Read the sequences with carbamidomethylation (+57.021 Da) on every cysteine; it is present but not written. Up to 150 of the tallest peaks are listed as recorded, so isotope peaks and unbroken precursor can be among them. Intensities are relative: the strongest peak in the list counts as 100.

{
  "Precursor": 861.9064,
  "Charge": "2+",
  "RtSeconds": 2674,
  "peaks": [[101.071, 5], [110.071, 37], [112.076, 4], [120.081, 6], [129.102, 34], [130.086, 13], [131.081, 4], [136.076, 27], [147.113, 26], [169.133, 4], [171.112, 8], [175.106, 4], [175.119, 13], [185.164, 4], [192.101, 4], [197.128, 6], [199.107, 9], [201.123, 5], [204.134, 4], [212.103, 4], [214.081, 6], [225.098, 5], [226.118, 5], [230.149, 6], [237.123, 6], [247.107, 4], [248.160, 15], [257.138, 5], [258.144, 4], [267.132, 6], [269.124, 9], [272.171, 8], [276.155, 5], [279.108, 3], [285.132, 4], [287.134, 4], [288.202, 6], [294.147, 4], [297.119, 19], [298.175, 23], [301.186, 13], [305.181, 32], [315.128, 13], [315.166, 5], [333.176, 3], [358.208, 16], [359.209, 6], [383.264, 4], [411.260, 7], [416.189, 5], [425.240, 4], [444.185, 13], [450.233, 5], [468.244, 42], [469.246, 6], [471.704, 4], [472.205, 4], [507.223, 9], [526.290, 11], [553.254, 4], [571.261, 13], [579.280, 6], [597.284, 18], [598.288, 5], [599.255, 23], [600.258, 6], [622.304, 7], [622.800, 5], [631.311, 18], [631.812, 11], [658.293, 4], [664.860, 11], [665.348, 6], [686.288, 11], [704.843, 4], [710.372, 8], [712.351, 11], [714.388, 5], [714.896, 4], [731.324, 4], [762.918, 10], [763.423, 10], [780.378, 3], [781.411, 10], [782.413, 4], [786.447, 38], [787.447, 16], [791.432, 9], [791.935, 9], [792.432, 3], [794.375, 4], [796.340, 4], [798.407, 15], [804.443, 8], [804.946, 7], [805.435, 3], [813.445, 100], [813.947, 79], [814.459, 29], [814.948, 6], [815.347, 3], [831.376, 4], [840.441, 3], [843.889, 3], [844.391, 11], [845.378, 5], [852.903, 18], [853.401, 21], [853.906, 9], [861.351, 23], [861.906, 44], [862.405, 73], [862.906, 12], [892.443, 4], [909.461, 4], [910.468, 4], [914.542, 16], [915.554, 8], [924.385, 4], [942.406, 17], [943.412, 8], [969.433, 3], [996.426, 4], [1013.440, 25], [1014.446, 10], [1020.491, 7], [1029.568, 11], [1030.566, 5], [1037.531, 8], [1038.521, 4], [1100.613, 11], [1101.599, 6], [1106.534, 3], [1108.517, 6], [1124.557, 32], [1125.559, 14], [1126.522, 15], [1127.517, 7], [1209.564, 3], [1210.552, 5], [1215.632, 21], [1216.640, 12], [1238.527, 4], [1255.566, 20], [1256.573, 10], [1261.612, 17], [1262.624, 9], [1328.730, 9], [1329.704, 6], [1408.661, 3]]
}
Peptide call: (fo)-QGTFHSQQALEYGTK - 90%
Modified residues: formylation on the N-terminus; Monoisotopic mass: 1721.8009 Da; Mass error: -1.5 ppm; Share of listed intensity explained: 53%; Backbone bonds with an ion: 13 of 14; Source protein: Succinate--CoA ligase [ADP/GDP-forming] subunit alpha, mitochondrial (SUCLG1, P53597); Position in protein: 67-81; Observed mass: 1721.798 Da
Peak labels:
m/z 147.11: y1
m/z 248.16: y2
m/z 305.18: y3
m/z 468.24: y4
m/z 597.28: y5
m/z 710.37: y6
m/z 781.41: y7
m/z 909.46: y8
m/z 1037.53: y9
m/z 1124.56: y10
m/z 1261.61: y11
m/z 631.31: y11^2
m/z 704.84: y12^2
m/z 214.08: b2
m/z 315.13: b3
m/z 599.26: b5
m/z 686.29: b6
m/z 942.41: b8
m/z 471.70: b8^2
m/z 1013.44: b9
m/z 507.22: b9^2
m/z 1126.52: b10
m/z 1255.57: b11
m/z 129.10: y1-18
m/z 130.09: y1-17
m/z 230.15: y2-18
m/z 450.23: y4-18
m/z 579.28: y5-18
m/z 892.44: y8-17
m/z 1020.49: y9-17
m/z 1106.53: y10-18
m/z 622.30: y11-18^2
m/z 297.12: b3-18
m/z 444.19: b4-18
m/z 796.34: b7-18
m/z 924.39: b8-18
m/z 996.43: b9-17
m/z 1108.52: b10-18
m/z 1238.53: b11-17
m/z 287.13: a3
m/z 571.26: a5
m/z 658.29: a6
m/z 852.90: parent-18^2
m/z 861.91: parent^2
m/z 225.10: int HS
m/z 257.14: int FH-28
m/z 285.13: int FH
m/z 101.07: Imm-Q
m/z 110.07: Imm-H
m/z 120.08: Imm-F
m/z 136.08: Imm-Y
m/z 469.25: y4 iso1
m/z 472.21: b8^2 iso1
m/z 598.29: y5 iso1
m/z 600.26: b5 iso1
m/z 631.81: y11^2 iso1
m/z 782.41: y7 iso1
m/z 853.40: parent-18^2 iso1
m/z 853.91: parent-18^2 iso2
m/z 862.41: parent^2 iso1
m/z 862.91: parent^2 iso2
m/z 910.47: y8 iso1
m/z 943.41: b8 iso1
m/z 1014.45: b9 iso1
m/z 1125.56: y10 iso1
m/z 1127.52: b10 iso1
m/z 1256.57: b11 iso1
m/z 1262.62: y11 iso1

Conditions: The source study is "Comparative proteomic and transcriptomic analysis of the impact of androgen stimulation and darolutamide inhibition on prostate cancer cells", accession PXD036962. The sample analysed here came from Homo sapiens. The sample: strain: VCaP; material: prostate cancer cell line. Proteolytic enzyme: trypsin. Mass spectrometer Q Exactive Plus, fragmentation HCD.